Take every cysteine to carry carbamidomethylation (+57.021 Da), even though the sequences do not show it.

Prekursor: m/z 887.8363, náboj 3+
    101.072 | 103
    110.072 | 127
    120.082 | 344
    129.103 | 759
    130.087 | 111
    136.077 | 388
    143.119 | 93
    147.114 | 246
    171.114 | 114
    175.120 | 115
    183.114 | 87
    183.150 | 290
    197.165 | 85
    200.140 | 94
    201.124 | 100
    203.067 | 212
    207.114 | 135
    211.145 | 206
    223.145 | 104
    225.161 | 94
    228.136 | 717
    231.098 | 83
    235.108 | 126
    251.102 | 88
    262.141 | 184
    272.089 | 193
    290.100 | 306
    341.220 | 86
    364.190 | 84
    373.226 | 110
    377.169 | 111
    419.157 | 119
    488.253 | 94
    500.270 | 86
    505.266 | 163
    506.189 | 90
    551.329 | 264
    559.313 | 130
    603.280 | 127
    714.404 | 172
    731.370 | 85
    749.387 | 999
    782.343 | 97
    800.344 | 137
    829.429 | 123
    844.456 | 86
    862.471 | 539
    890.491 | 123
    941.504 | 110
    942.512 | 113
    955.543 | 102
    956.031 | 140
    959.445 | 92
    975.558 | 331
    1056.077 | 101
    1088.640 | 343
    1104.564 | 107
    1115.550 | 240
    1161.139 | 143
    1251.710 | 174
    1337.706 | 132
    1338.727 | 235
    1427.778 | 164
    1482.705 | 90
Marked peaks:
y1 +K: 147.114
y5: 551.329
y6 +Y: 714.404
y7 +D: 829.429
y8 +I: 942.512
y12: 1427.778
y17^2+: 955.543
y21^2+: 1161.139
b2 +IN: 228.136
b3 +L: 341.220
b19^2+: 1056.077
y1-H2O: 129.103
y1-NH3: 130.087
a2: 200.140
int. KPF: 373.226
imm Q: 101.072
imm H: 110.072
imm F: 120.082
imm Y: 136.077
Sequences that fit:
1. INLPISNPSIGKPFQLIDYPGHLK	0.90
Modified residues: none
Formula: C125H197N31O33
Error: +6.8 ppm
Share of listed intensity explained: 36%
Backbone bonds with an ion: 9 of 23
Taxon: Candida albicans
Apparently also in the isolation window: SDSFSYLILPFKDDK/2 at m/z 887.96, with b2 203.067, y2 262.141, b3 290.100, y3 377.169, y4 505.266, y6 749.387, y7 862.471, y8 975.558, y9 1088.640, y10 1251.710

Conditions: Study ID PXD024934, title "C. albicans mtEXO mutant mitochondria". The biological material was derived from Candida albicans. Isolated mitochondria; filter-aided sample preparation with trypsin digestion on 30 kDa spin filters; LC-MS/MS on an LTQ Orbitrap Elite. The sample: material: isolated mitochondria; extract: FASP trypsin digest. Protein digestion was performed with trypsin. MS/MS on LTQ Orbitrap Elite, fragmentation by HCD.